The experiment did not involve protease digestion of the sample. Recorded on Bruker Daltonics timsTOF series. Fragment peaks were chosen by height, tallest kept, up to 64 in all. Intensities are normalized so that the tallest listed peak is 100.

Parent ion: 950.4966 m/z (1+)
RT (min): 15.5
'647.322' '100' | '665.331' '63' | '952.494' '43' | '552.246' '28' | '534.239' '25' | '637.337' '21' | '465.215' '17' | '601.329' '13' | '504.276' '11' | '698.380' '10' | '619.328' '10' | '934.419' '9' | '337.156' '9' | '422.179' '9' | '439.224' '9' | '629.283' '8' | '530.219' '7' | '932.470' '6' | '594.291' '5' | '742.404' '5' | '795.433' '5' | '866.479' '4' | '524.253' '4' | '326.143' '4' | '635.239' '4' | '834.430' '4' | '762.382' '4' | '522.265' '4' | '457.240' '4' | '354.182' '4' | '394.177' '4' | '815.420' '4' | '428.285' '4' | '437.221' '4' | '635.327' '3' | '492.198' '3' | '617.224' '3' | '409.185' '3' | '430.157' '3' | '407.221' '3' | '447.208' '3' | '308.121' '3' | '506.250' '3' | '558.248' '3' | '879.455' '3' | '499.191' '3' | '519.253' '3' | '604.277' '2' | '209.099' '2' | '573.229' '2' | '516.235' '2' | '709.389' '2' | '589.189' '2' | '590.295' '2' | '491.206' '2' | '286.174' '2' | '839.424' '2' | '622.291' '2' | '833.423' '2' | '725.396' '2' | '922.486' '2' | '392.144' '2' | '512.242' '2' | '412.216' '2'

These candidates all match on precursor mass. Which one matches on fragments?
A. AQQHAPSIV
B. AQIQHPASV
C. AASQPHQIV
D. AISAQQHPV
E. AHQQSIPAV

Result: E, AHQQSIPAV.

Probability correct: 0.99
Marked peaks:
ion	m/z
y3	286.174
y7	742.404
y8	879.455
b2	209.099
b3	337.156
b4	465.215
b5	552.246
b6	665.331
b7	762.382
b8	833.423
b4-H2O	447.208
b5-H2O	534.239
b6-H2O	647.322
b8-H2O	815.420
a4	437.221
a5	524.253
a6	637.337
prec-H2O	932.470
int(HQQ)	394.177
int(QQSI)	457.240